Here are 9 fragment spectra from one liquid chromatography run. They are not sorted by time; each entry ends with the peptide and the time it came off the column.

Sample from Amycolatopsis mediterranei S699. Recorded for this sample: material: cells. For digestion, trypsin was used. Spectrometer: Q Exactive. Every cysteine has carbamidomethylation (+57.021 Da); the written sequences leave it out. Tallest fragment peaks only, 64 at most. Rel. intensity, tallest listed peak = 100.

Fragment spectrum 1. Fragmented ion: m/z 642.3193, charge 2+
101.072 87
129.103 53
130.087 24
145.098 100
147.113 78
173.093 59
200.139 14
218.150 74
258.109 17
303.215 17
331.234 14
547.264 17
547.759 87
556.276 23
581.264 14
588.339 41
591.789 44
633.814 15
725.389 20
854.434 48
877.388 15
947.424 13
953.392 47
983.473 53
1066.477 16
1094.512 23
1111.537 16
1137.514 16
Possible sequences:
1) TAQEEHEQLAK, 0.90
Labelled peaks:
m/z 145.098: a2
m/z 547.759: y9-NH3(2+)
m/z 101.072: immonium Q
m/z 147.113: y1
m/z 218.150: y2
m/z 173.093: b2
m/z 129.103: y1-H2O
m/z 983.473: y8
m/z 854.434: y7
m/z 953.392: b8
m/z 591.789: y10(2+)
m/z 588.339: y5
m/z 130.087: y1-NH3
m/z 1094.512: y9-NH3
m/z 556.276: y9(2+)
m/z 725.389: y6
m/z 258.109: int. QE
m/z 547.264: y9-H2O(2+)
m/z 1111.537: y9
m/z 1066.477: b9
m/z 1137.514: b10
m/z 200.139: y2-H2O
m/z 331.234: y3
Recorded at 21.2 min

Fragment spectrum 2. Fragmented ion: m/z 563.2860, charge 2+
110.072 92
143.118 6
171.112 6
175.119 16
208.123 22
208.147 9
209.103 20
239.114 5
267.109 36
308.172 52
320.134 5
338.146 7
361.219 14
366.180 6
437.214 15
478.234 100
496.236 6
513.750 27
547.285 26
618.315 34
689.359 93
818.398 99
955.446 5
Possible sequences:
1) VAHEAAGESVR, 0.99
Labelled peaks:
m/z 478.234: y9(2+)
m/z 818.398: y8
m/z 689.359: y7
m/z 110.072: immonium H
m/z 308.172: b3
m/z 267.109: int. HE
m/z 618.315: y6
m/z 513.750: y10(2+)
m/z 547.285: y5
m/z 209.103: int. AH
m/z 175.119: y1
m/z 437.214: b4
m/z 361.219: y3
m/z 338.146: int. AHE
m/z 143.118: a2
m/z 171.112: b2
m/z 955.446: y9
m/z 239.114: int. HE-CO
m/z 320.134: int. AHE-H2O
Recorded at 21.1 min

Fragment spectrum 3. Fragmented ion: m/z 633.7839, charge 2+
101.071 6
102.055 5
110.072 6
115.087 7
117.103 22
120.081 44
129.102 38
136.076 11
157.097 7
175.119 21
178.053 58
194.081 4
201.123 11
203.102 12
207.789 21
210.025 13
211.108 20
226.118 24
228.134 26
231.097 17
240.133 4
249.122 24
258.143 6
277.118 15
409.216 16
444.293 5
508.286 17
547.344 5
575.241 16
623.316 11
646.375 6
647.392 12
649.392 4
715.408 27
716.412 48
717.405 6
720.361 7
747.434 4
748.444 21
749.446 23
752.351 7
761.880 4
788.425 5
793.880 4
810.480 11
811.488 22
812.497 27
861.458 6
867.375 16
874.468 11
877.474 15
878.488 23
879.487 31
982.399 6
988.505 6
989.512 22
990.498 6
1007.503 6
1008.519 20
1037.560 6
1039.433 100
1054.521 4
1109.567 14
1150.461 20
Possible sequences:
1) VQGDDEDVFSR, 0.99
Labelled peaks:
m/z 1039.433: y9
m/z 120.081: immonium F
m/z 228.134: b2
m/z 175.119: y1
m/z 211.108: b2-NH3
m/z 1150.461: y10-NH3
m/z 508.286: y4
m/z 867.375: y7
m/z 409.216: y3
m/z 575.241: y10-H2O(2+)
m/z 623.316: y5
m/z 752.351: y6
m/z 101.071: immonium Q
m/z 982.399: y8
m/z 102.055: immonium E
Recorded at 32.7 min

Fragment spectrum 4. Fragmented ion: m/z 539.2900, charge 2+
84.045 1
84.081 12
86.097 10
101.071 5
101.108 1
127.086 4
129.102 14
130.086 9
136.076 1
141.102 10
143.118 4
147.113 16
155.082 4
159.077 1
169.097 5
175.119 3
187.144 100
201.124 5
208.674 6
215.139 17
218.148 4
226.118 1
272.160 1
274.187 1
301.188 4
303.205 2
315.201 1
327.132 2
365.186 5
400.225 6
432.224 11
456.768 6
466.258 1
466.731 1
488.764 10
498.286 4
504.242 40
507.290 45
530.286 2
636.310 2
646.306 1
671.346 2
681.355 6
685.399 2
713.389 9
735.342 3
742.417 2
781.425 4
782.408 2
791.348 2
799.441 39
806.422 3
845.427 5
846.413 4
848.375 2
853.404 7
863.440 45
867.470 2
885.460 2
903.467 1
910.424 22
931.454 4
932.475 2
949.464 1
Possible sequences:
1) TLGGIRDM[Oxidation]AK, 0.99
Labelled peaks:
m/z 187.144: a2
m/z 507.290: precursor-CH4SO(2+)
m/z 863.440: y8
m/z 799.441: y8-CH4SO
m/z 215.139: b2
m/z 147.113: y1
m/z 129.102: y1-H2O
m/z 84.081: immonium K-NH3
m/z 432.224: y8(2+)
m/z 488.764: y9(2+)
m/z 86.097: immonium L/I
m/z 713.389: b7
m/z 130.086: y1-NH3
m/z 456.768: y9-CH4SO(2+)
m/z 400.225: y8-CH4SO(2+)
m/z 845.427: y8-H2O
m/z 365.186: y3
m/z 201.124: y2-NH3
m/z 846.413: y8-NH3
m/z 301.188: y3-CH4SO
m/z 931.454: b9
m/z 218.148: y2
m/z 806.422: y7
m/z 636.310: y5
m/z 867.470: b9-CH4SO
m/z 530.286: precursor-H2O(2+)
m/z 742.417: y7-CH4SO
m/z 685.399: a7
m/z 903.467: a9
m/z 101.108: immonium K
m/z 272.160: b3
Recorded at 25.4 min

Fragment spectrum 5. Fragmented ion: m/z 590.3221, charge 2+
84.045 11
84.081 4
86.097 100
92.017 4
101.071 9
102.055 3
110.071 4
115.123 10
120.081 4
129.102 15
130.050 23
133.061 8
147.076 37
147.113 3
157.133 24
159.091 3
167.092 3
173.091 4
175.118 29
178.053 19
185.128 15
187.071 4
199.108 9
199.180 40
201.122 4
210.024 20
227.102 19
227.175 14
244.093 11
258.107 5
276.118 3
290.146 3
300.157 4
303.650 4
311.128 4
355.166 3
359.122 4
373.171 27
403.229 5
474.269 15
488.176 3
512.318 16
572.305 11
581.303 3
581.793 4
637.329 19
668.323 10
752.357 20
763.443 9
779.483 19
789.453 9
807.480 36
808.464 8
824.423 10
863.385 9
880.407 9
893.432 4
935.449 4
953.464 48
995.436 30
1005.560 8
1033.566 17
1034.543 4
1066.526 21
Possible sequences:
1) LLERPPTPEQ, 0.99
Labelled peaks:
m/z 86.097: immonium L/I
m/z 953.464: y8
m/z 199.180: a2
m/z 147.076: y1
m/z 373.171: y3
m/z 130.050: y1-NH3
m/z 227.102: int. PE
m/z 1033.566: b9
m/z 512.318: b4
m/z 227.175: b2
m/z 84.045: immonium E-H2O
m/z 824.423: y7
m/z 668.323: y6
m/z 101.071: immonium Q
m/z 789.453: b7-H2O
m/z 199.108: int. PT
m/z 258.107: y2-H2O
m/z 935.449: y8-H2O
m/z 102.055: immonium E
m/z 276.118: y2
Likely also present: LADQDYALDR, 2+, precursor 590.29. Ions: y1 175.118, b2 185.128, y2 290.146, b3 300.157, y3 403.229, y4 474.269, y5 637.329, y6 752.357, y8 995.436
Recorded at 38.2 min

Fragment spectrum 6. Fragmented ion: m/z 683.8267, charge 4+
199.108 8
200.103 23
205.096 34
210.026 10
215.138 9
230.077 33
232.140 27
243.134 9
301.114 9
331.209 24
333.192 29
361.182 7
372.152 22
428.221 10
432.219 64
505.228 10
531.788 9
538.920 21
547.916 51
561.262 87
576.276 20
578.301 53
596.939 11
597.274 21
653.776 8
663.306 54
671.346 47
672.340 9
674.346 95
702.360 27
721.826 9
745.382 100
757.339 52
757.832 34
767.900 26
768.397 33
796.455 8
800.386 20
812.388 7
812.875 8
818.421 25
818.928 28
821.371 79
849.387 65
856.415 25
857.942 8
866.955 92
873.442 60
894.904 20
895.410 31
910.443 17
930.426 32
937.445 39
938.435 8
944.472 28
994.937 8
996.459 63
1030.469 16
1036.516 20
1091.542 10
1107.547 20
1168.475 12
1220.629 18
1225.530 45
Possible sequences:
1) KHDAIHPFDHDEAQFAQALEAEGR, 0.99
Labelled peaks:
m/z 745.382: y7
m/z 674.346: y6
m/z 561.262: y5
m/z 821.371: b14(2+)
m/z 432.219: y4
m/z 873.442: y8
m/z 663.306: b17(3+)
m/z 757.339: b13(2+)
m/z 547.916: b14(3+)
m/z 930.426: b16(2+)
m/z 895.410: b15(2+) isotope
m/z 944.472: y9
m/z 232.140: y2
m/z 702.360: b6
m/z 856.415: y8-NH3
m/z 200.103: int. AQ
m/z 597.274: b15(3+) isotope
m/z 894.904: b15(2+)
m/z 596.939: b15(3+)
m/z 428.221: y8-H2O(2+)
m/z 505.228: b13(3+)
m/z 1091.542: y10
m/z 215.138: int. LE-CO
m/z 721.826: b12(2+)
m/z 243.134: int. LE
m/z 361.182: y3
Likely also present: GFIPTGGTVLAVHEPAGDGVR, 3+, precursor 684.03. Ions: b2 205.096, y3 331.209, y7 671.346, y8 800.386, y9 937.445, y10 1036.516, y11 1107.547, y12 1220.629
Recorded at 44.0 min

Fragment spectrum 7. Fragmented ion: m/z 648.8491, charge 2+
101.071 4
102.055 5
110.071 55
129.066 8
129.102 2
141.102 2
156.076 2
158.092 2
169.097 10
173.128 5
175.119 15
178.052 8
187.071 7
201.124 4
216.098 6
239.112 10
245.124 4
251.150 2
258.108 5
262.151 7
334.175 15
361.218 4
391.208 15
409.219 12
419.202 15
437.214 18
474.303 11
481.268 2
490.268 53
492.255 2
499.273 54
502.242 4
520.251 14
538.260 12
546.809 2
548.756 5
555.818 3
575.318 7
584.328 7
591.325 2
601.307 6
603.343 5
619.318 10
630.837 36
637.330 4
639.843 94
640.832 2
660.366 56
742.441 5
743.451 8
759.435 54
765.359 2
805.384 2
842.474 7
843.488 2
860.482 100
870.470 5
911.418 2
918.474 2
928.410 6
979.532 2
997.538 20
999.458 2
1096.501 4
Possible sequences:
1) EGIHTVGELVSR, 0.99
Labelled peaks:
m/z 860.482: y8
m/z 639.843: precursor-H2O(2+)
m/z 660.366: y6
m/z 110.071: immonium H
m/z 499.273: y9(2+)
m/z 759.435: y7
m/z 490.268: y9-H2O(2+)
m/z 997.538: y9
m/z 437.214: b4
m/z 175.119: y1
m/z 419.202: b4-H2O
m/z 520.251: b5-H2O
m/z 538.260: b5
m/z 409.219: a4
m/z 474.303: y4
m/z 239.112: int. HT
m/z 619.318: b6-H2O
m/z 584.328: y11(2+)
m/z 842.474: y8-H2O
m/z 187.071: b2
m/z 575.318: y11-H2O(2+)
m/z 262.151: y2
m/z 173.128: int. TV-CO
m/z 603.343: y5
m/z 102.055: a1
m/z 245.124: y2-NH3
m/z 637.330: b6
m/z 361.218: y3
m/z 201.124: int. TV
m/z 555.818: y10(2+)
m/z 546.809: y10-H2O(2+)
m/z 979.532: y9-H2O
m/z 918.474: b9-H2O
m/z 805.384: b8-H2O
m/z 158.092: y1-NH3
m/z 251.150: int. IH
Recorded at 44.1 min

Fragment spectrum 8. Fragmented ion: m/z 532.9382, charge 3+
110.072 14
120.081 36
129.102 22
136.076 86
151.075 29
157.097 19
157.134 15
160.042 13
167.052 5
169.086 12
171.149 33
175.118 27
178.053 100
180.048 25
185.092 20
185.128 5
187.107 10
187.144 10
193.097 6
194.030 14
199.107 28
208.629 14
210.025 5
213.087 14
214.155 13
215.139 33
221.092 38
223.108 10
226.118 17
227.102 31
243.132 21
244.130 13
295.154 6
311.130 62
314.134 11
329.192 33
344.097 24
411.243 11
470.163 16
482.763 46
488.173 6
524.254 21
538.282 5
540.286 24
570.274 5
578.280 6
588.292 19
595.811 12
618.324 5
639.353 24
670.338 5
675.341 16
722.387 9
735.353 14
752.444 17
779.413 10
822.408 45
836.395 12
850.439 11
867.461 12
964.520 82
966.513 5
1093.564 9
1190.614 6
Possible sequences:
1) YGVSPEPDLVEHVR, 0.99
Labelled peaks:
m/z 136.076: immonium Y
m/z 964.520: y8
m/z 482.763: y8(2+)
m/z 221.092: b2
m/z 175.118: y1
m/z 540.286: y4
m/z 639.353: y5
m/z 226.118: int. GVS-H2O
m/z 752.444: y6
m/z 110.072: immonium H
m/z 244.130: int. GVS
m/z 595.811: y10(2+)
m/z 867.461: y7
m/z 850.439: y7-NH3
m/z 314.134: int. SPE
m/z 411.243: y3
m/z 1093.564: y9
m/z 193.097: a2
m/z 1190.614: y10
m/z 538.282: y9-H2O(2+)
Recorded at 38.3 min

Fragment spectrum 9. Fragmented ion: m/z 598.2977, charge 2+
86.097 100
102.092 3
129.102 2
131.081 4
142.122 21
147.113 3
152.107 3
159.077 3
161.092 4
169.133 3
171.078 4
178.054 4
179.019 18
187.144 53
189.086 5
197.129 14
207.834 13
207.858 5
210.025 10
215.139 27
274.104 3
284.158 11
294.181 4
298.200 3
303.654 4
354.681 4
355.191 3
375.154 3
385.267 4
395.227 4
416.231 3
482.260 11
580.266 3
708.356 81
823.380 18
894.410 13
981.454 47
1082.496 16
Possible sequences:
1) ITSADPESTFK, 0.99
Labelled peaks:
m/z 86.097: immonium L/I
m/z 708.356: y6
m/z 187.144: a2
m/z 981.454: y9
m/z 215.139: b2
m/z 823.380: y7
m/z 1082.496: y10
m/z 197.129: b2-H2O
m/z 894.410: y8
m/z 284.158: b3-H2O
m/z 482.260: y4
m/z 189.086: int. TS
m/z 294.181: y2
m/z 354.681: y6(2+)
m/z 131.081: int. SA-CO
m/z 161.092: int. TS-CO
m/z 171.078: int. TS-H2O
m/z 395.227: y3
m/z 159.077: int. SA
m/z 274.104: int. SAD
m/z 147.113: y1
m/z 129.102: y1-H2O
Recorded at 31.6 min